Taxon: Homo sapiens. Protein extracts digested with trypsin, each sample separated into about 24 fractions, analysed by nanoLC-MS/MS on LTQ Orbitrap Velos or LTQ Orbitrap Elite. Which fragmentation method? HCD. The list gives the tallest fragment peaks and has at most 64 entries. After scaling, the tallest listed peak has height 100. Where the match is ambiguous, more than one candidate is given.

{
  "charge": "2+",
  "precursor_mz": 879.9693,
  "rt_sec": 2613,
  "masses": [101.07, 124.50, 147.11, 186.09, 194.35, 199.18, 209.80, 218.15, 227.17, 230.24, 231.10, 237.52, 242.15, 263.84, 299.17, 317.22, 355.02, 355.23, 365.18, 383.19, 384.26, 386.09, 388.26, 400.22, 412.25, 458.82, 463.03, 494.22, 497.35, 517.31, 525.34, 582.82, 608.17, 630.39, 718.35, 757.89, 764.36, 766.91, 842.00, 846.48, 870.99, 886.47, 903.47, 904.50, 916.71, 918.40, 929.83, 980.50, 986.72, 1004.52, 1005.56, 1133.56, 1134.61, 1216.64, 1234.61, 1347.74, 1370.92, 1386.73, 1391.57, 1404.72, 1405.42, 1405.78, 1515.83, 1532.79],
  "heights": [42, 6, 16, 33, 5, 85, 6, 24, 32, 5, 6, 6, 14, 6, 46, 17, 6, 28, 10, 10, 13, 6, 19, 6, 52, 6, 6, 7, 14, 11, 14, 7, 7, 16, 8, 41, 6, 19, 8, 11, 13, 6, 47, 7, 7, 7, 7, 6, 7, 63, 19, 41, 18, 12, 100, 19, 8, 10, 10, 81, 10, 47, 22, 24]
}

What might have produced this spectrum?
IIQGLTETGTDLEAVAK [fairly confident]

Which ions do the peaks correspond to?
101.07: immonium Q
147.11: y1
186.09: internal QG
199.18: a2
218.15: y2
227.17: b2
231.10: internal TE
242.15: internal IQ
299.17: internal IQG
317.22: y3
355.23: b3
388.26: y4
412.25: b4
525.34: b5
630.39: y6
757.89: y15-H2O^2
903.47: y9
1004.52: y10
1133.56: y11
1234.61: y12
1404.72: y14
1532.79: y15

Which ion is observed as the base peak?
For m/z 1234.61, the assignment is y12: the last 12 residues (TETGTDLEAVAK), charge 1+.

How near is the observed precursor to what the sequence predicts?
The calculated value is m/z 879.9778, and the resulting error is -9.7 ppm.

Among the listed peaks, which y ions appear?
y1, y2, y3, y4, y6, y9, y10, y11, y12, y14 and y15.